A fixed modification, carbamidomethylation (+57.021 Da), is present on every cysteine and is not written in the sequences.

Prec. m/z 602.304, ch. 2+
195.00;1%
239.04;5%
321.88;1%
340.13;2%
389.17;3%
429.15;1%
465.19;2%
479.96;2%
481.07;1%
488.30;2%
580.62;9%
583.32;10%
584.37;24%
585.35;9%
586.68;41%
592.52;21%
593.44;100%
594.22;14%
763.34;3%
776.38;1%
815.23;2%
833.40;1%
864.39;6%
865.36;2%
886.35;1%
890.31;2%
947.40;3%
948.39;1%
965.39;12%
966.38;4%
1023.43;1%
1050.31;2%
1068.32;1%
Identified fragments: y3+ = 389.17; y4+ = 488.30; y7+ = 763.34; y8+ = 864.39; y9+ = 965.39; b2+ = 239.04; b3+ = 340.13; b9+ = 886.35; b10+ = 1023.43; y9-H2O+ = 947.40; precursor-H2O++ = 593.44; y8+ isotope = 865.36; y9+ isotope = 966.38
Plausible peptides:
- THTTMSGVAHR[+6.0201] (prob. 99%)
Mods: a heavy SILAC label on R11; Molecular formula: C42[13C]6H80N18O16S; Theoretical neutral mass: 1202.5922 Da; From protein: Propionyl-CoA carboxylase beta chain, mitochondrial (PCCB, P05166); Taxon: Homo sapiens; Measured neutral mass: 1202.593 Da; Residues whose order the peaks leave open: T1-H2, M5-G7

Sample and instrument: Sample organism: Homo sapiens. Experimental condition: strain: 293T; material: cell lysate; extract: streptavidin affinity purification. Protease used: trypsin. Data acquired on LTQ Orbitrap Velos. Fragment m/z values are accurate only to about 0.5.